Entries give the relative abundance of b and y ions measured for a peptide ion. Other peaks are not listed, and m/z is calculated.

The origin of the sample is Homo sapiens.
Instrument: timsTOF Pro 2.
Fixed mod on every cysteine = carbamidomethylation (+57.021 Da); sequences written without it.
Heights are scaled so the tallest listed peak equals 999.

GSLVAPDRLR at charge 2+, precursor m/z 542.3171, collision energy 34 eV
357.213[895] "b4"
444.304[895] "y3"
559.331[454] "y4"
656.384[753] "y5"
727.421[999] "y6"
826.489[649] "y7"

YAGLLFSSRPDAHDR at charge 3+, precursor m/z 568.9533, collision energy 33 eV
292.129[447] "b3"
498.242[582] "y4"
520.747[452] "y9(2+)"
594.281[564] "y10(2+)"
613.269[347] "y5"
650.823[999] "y11(2+)"
707.365[300] "y12(2+)"
708.357[353] "b13(2+)"
710.322[229] "y6"
735.876[735] "y13(2+)"
771.395[517] "y14(2+)"

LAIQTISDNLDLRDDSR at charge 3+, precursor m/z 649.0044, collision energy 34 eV
262.151[485] "y2"
377.178[285] "y3"
381.199[361] "y6(2+)"
492.205[100] "y4"
552.276[818] "y9(2+)"
653.305[999] "y11(2+)"
709.847[495] "y12(2+)"
727.404[319] "b13(2+)"
760.371[447] "y13(2+)"
761.390[409] "y6"
824.400[719] "y14(2+)"
842.462[86] "b8"
876.417[195] "y7"
880.942[409] "y15(2+)"

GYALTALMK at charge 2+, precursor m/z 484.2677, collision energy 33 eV
221.092[354] "b2"
292.129[945] "b3"
563.322[322] "y5"
676.406[473] "y6"
747.443[999] "y7"

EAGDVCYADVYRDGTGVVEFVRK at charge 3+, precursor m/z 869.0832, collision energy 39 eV
373.135[522] "b4"
472.204[678] "b5"
549.351[312] "y4"
632.234[586] "b6"
678.393[101] "y5"
681.878[898] "y12(2+)"
763.410[889] "y13(2+)"
786.325[257] "b14(2+)"
795.298[302] "b7"
812.944[101] "y14(2+)"
870.457[999] "y15(2+)"
905.976[641] "y16(2+)"
933.552[467] "y8"
987.508[760] "y17(2+)"
1067.523[586] "y18(2+)"
1091.621[403] "y10"
1102.484[641] "b20(2+)"
1117.057[376] "y19(2+)"
1174.571[825] "y20(2+)"
1203.081[412] "y21(2+)"
1206.648[229] "y11"

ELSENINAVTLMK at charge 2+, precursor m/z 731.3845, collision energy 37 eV
391.237[575] "y3"
492.285[726] "y4"
573.251[827] "b5"
591.353[494] "y5"
662.391[202] "y6"
686.336[616] "b6"
776.433[999] "y7"
889.518[646] "y8"
1003.560[182] "y9"
1132.603[484] "y10"
1219.635[696] "y11"

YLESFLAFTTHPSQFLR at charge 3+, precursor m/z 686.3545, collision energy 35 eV
288.203[401] "y2"
406.197[343] "b3"
435.271[452] "y3"
442.741[912] "y7(2+)"
493.229[510] "b4"
543.788[518] "y9(2+)"
617.322[423] "y10(2+)"
650.362[649] "y5"
652.841[627] "y11(2+)"
709.383[532] "y12(2+)"
747.415[999] "y6"
782.917[503] "y13(2+)"
826.433[802] "y14(2+)"
884.474[503] "y7"
890.954[503] "y15(2+)"
985.521[168] "y8"
1086.569[335] "y9"
1233.637[408] "y10"
1304.675[219] "y11"
1417.759[241] "y12"

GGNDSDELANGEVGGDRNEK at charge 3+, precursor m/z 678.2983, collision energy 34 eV
344.120[496] "b4"
437.723[666] "y8(2+)"
530.755[550] "y10(2+)"
546.299[449] "y4"
587.776[713] "y11(2+)"
623.295[867] "y12(2+)"
675.222[387] "b7"
679.837[999] "y13(2+)"
718.348[558] "y6"
744.358[534] "y14(2+)"
775.369[558] "y7"
788.306[325] "b8"
801.871[380] "y15(2+)"
845.387[782] "y16(2+)"
874.438[364] "y8"
902.901[829] "y17(2+)"
959.922[527] "y18(2+)"
1003.480[209] "y9"
1060.502[519] "y10"
1174.545[565] "y11"
1245.582[194] "y12"